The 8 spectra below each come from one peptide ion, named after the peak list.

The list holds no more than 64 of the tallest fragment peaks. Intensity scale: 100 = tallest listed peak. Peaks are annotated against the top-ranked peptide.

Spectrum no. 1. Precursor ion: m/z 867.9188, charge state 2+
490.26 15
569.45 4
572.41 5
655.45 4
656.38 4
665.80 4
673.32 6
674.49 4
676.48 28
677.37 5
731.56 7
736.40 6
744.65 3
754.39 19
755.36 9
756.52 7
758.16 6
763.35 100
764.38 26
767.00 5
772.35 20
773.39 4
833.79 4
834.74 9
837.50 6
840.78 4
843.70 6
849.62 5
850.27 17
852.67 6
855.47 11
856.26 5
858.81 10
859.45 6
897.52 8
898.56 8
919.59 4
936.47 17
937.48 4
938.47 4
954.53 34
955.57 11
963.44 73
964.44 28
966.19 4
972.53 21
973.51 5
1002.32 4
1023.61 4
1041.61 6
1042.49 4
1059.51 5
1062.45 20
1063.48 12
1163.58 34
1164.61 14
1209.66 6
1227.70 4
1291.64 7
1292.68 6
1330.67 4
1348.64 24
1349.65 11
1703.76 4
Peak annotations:
| m/z | ion |
|---|---|
| 490.26 | y_5+ |
| 572.41 | b_6+ |
| 655.45 | b_7-H2O+ |
| 656.38 | b_7-NH3+ |
| 673.32 | b_7+ |
| 674.49 | b_7+ iso1 |
| 676.48 | y_6+ |
| 677.37 | y_6+ iso1 |
| 731.56 | y_14++ |
| 754.39 | b_8-H2O+ |
| 763.35 | y_7+ |
| 764.38 | y_7+ iso1 |
| 767.00 | y_15++ |
| 772.35 | b_8+ |
| 773.39 | b_8+ iso1 |
| 855.47 | b_9-H2O+ |
| 858.81 | precursor-H2O++ |
| 954.53 | b_10-H2O+ |
| 955.57 | b_10-H2O+ iso1 |
| 963.44 | y_9+ |
| 964.44 | y_9+ iso1 |
| 972.53 | b_10+ |
| 973.51 | b_10+ iso1 |
| 1041.61 | b_11-H2O+ |
| 1059.51 | b_11+ |
| 1062.45 | y_10+ |
| 1063.48 | y_10+ iso1 |
| 1163.58 | y_11+ |
| 1164.61 | y_11+ iso1 |
| 1227.70 | b_12-H2O+ |
| 1291.64 | y_12+ |
| 1292.68 | y_12+ iso1 |
| 1330.67 | y_13-H2O+ |
| 1348.64 | y_13+ |
| 1349.65 | y_13+ iso1 |
Proposed sequence: SDALGQTVTVSWGGNDK
Match probability: 0.99
Precursor mass error: +0.6 ppm
Intensity explained: 77%
Cleavages seen: 10 of 16
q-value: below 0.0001

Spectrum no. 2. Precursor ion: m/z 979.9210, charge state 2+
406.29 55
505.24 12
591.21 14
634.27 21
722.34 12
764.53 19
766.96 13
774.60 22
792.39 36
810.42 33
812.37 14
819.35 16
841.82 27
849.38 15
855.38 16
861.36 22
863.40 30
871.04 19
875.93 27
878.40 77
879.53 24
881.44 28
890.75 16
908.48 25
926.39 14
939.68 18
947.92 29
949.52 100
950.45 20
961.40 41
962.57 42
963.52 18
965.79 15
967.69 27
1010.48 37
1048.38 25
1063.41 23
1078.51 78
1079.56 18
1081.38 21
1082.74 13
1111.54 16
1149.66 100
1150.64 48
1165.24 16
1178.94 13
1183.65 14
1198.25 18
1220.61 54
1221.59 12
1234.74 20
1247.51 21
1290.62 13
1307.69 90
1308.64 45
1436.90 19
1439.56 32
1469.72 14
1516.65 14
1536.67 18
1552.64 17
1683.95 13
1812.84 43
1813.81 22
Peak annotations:
| m/z | ion |
|---|---|
| 406.29 | b_3-H2O+ |
| 505.24 | b_4-H2O+ |
| 634.27 | b_5-H2O+ |
| 722.34 | b_6-NH3+ |
| 764.53 | y_6+ |
| 792.39 | b_7-H2O+ |
| 810.42 | b_7+ |
| 861.36 | y_7-NH3+ |
| 863.40 | b_8-H2O+ |
| 878.40 | y_7+ |
| 879.53 | y_7+ iso1 |
| 881.44 | b_8+ |
| 949.52 | y_8+ |
| 950.45 | y_8+ iso1 |
| 1010.48 | b_9+ |
| 1063.41 | b_10-H2O+ |
| 1078.51 | y_9+ |
| 1079.56 | y_9+ iso1 |
| 1081.38 | b_10+ |
| 1149.66 | y_10+ |
| 1150.64 | y_10+ iso1 |
| 1220.61 | y_11+ |
| 1221.59 | y_11+ iso1 |
| 1290.62 | y_12-NH3+ |
| 1307.69 | y_12+ |
| 1308.64 | y_12+ iso1 |
| 1439.56 | b_13+ |
| 1552.64 | b_14+ |
| 1812.84 | b_16+ |
| 1813.81 | b_16+ iso1 |
Proposed sequence: EFM(ox)VESAAEANDELMEK
Match probability: 0.99
Precursor mass error: -0.5 ppm
Intensity explained: 63%
Cleavages seen: 10 of 16
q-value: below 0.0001

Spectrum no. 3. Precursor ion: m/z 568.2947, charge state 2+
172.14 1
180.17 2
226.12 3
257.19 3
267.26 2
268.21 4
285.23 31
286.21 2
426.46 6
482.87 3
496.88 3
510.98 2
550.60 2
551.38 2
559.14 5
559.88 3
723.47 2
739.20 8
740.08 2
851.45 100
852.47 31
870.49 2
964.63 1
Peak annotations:
| m/z | ion |
|---|---|
| 172.14 | b_2+ |
| 257.19 | a_3+ |
| 268.21 | b_3-NH3+ |
| 285.23 | b_3+ |
| 426.46 | y_7++ |
| 482.87 | y_8++ |
| 851.45 | y_7+ |
| 852.47 | y_7+ iso1 |
Proposed sequence: NGLPDYVVMK
Match probability: 0.90
Precursor mass error: +0.5 ppm
Intensity explained: 82%
Cleavages seen: 2 of 9
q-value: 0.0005

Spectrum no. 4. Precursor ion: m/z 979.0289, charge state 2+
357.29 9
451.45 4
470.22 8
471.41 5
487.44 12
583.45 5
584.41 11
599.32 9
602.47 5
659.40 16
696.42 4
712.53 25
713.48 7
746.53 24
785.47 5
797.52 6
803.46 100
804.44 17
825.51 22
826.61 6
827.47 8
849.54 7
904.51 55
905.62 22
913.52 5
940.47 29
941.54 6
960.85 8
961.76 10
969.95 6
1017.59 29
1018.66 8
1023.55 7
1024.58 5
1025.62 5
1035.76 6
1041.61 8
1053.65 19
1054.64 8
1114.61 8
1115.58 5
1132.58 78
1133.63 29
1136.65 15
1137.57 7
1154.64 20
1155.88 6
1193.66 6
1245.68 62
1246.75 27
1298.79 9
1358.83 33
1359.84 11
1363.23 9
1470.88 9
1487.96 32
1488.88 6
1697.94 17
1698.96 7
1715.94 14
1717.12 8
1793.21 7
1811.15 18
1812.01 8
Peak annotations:
| m/z | ion |
|---|---|
| 357.29 | b_3+ |
| 470.22 | b_4+ |
| 487.44 | y_4+ |
| 584.41 | y_5-H2O+ |
| 599.32 | b_5+ |
| 602.47 | y_5+ |
| 659.40 | y_6+ |
| 712.53 | b_6+ |
| 713.48 | b_6+ iso1 |
| 746.53 | y_7+ |
| 785.47 | y_8-H2O+ |
| 797.52 | a_7+ |
| 803.46 | y_8+ |
| 804.44 | y_8+ iso1 |
| 825.51 | b_7+ |
| 826.61 | b_7+ iso1 |
| 904.51 | y_9+ |
| 905.62 | y_9+ iso1 |
| 913.52 | y_17-H2O++ |
| 940.47 | b_8+ |
| 941.54 | b_8+ iso1 |
| 1017.59 | y_10+ |
| 1018.66 | y_10+ iso1 |
| 1025.62 | a_9+ |
| 1035.76 | b_9-H2O+ |
| 1053.65 | b_9+ |
| 1054.64 | b_9+ iso1 |
| 1114.61 | y_11-H2O+ |
| 1132.58 | y_11+ |
| 1133.63 | y_11+ iso1 |
| 1136.65 | b_10-H2O+ |
| 1154.64 | b_10+ |
| 1193.66 | b_11-H2O+ |
| 1245.68 | y_12+ |
| 1246.75 | y_12+ iso1 |
| 1298.79 | b_12+ |
| 1358.83 | y_13+ |
| 1359.84 | y_13+ iso1 |
| 1470.88 | b_14+ or y_14-NH3+ |
| 1487.96 | y_14+ |
| 1488.88 | y_14+ iso1 |
| 1697.94 | b_16+ |
| 1715.94 | y_16+ |
| 1717.12 | y_16+ iso1 |
Proposed sequence: IQDIEIIDLTGSGDNILK
Match probability: 0.99
Precursor mass error: +0.9 ppm
Intensity explained: 86%
Cleavages seen: 14 of 17
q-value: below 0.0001

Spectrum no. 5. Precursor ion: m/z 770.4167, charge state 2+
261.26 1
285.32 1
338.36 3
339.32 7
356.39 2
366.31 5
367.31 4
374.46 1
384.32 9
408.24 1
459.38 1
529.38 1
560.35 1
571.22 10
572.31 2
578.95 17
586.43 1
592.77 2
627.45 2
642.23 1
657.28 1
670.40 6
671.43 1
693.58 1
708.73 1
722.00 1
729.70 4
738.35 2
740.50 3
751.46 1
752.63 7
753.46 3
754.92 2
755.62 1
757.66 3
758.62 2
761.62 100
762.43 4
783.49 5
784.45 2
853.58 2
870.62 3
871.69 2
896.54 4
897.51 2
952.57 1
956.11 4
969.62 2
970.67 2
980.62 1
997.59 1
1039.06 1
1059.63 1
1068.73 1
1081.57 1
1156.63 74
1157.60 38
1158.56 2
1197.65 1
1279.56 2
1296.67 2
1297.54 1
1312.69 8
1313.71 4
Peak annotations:
| m/z | ion |
|---|---|
| 366.31 | b_4-H2O+ |
| 384.32 | b_4+ |
| 571.22 | y_4+ |
| 572.31 | y_4+ iso1 |
| 578.95 | y_9++ |
| 627.45 | b_6-NH3+ |
| 670.40 | y_5+ |
| 671.43 | y_5+ iso1 |
| 740.50 | b_7-NH3+ |
| 757.66 | b_7+ |
| 758.62 | b_7+ iso1 |
| 761.62 | precursor-H2O++ |
| 783.49 | y_6+ |
| 784.45 | y_6+ iso1 |
| 870.62 | b_8+ |
| 896.54 | y_7+ |
| 897.51 | y_7+ iso1 |
| 969.62 | b_9+ |
| 970.67 | b_9+ iso1 |
| 1156.63 | y_9+ |
| 1157.60 | y_9+ iso1 |
| 1312.69 | y_11+ |
| 1313.71 | y_11+ iso1 |
Proposed sequence: QVGVPYILVYM(ox)NK
Match probability: 0.99
Precursor mass error: +1.4 ppm
Intensity explained: 78%
Cleavages seen: 6 of 12
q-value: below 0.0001

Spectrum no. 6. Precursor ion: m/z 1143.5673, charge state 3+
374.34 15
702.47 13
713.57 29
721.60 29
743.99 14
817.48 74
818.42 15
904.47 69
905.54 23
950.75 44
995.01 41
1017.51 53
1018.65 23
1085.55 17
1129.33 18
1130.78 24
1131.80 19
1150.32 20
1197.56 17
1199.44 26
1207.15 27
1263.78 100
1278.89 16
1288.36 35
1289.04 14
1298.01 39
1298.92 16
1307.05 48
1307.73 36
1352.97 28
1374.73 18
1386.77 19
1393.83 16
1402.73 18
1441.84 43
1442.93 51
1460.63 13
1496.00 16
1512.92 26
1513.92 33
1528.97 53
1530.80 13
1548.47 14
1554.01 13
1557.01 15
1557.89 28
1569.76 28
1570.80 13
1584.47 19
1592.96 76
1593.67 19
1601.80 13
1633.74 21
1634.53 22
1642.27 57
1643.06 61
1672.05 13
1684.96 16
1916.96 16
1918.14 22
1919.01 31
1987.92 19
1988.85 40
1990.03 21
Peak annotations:
| m/z | ion |
|---|---|
| 374.34 | y_4+ |
| 702.47 | y_7+ |
| 721.60 | y_14++ |
| 817.48 | y_8+ |
| 818.42 | y_8+ iso1 |
| 904.47 | y_9+ |
| 905.54 | y_9+ iso1 |
| 1017.51 | y_10+ |
| 1018.65 | y_10+ iso1 |
| 1150.32 | b_23++ |
| 1197.56 | b_24-H2O++ |
| 1278.89 | y_25-H2O++ |
| 1298.01 | b_26-H2O++ |
| 1307.05 | b_26++ |
| 1441.84 | y_14+ |
| 1512.92 | y_15+ |
| 1557.01 | b_31++ |
| 1569.76 | b_16+ |
| 1570.80 | b_16+ iso1 |
| 1642.27 | b_33++ |
| 1916.96 | b_19+ |
| 1918.14 | b_19+ iso1 |
| 1987.92 | b_20+ |
Proposed sequence: DLAGNGVVESSNNQAIDTMAPTLIISDDNVGAVK
Match probability: 0.90
Precursor mass error: +0.7 ppm
Intensity explained: 38%
Cleavages seen: 11 of 33
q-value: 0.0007

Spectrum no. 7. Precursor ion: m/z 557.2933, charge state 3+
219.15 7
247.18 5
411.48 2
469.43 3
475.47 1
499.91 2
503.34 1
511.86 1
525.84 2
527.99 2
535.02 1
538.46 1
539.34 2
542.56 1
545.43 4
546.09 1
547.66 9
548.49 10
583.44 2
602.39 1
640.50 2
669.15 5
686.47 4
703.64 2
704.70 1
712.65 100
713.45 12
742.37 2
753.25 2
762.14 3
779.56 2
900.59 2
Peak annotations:
| m/z | ion |
|---|---|
| 219.15 | a_2+ |
| 247.18 | b_2+ |
| 583.44 | y_12++ |
| 669.15 | y_14++ |
| 712.65 | y_15++ |
| 762.14 | y_16++ |
Proposed sequence: FVSGNGGAQHIVGDALK
Match probability: 0.99
Precursor mass error: -0.2 ppm
Intensity explained: 62%
Cleavages seen: 4 of 16
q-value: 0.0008

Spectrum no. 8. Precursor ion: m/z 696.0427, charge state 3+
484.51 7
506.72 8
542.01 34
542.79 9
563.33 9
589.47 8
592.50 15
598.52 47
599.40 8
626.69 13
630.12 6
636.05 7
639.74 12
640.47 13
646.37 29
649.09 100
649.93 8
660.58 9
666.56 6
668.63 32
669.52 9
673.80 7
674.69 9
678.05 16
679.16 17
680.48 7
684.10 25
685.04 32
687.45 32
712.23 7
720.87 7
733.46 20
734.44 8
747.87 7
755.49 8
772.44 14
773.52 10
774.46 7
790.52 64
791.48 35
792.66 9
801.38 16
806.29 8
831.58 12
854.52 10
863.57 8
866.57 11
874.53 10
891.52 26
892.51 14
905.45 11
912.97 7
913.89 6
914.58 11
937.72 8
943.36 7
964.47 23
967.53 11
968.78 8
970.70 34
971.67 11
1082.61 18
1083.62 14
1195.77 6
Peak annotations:
| m/z | ion |
|---|---|
| 484.51 | b_8++ |
| 542.01 | b_9++ |
| 598.52 | b_10++ |
| 646.37 | y_6+ |
| 649.09 | b_11++ |
| 666.56 | y_13++ |
| 668.63 | b_12-H2O++ |
| 720.87 | b_13++ |
| 733.46 | y_7+ |
| 734.44 | y_7+ iso1 |
| 755.49 | b_6+ |
| 772.44 | y_8-H2O+ |
| 790.52 | y_8+ |
| 791.48 | y_8+ iso1 |
| 854.52 | b_7+ |
| 863.57 | b_16++ |
| 874.53 | y_9-NH3+ |
| 891.52 | y_9+ |
| 892.51 | y_9+ iso1 |
| 967.53 | b_8+ |
| 970.70 | b_18++ |
| 1082.61 | b_9+ |
| 1083.62 | b_9+ iso1 |
| 1195.77 | b_10+ |
Proposed sequence: RIQDIEVIDITGSGNNTLK
Match probability: 0.99
Precursor mass error: -0.2 ppm
Intensity explained: 55%
Cleavages seen: 10 of 18
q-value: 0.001

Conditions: Organisms in this study: Bathymodiolus thermophilus and Bathymodiolus azoricus. Recorded for this sample: material: gill tissue. Peptides were produced with trypsin as the protease. Fragment tolerance: 0.5 m/z.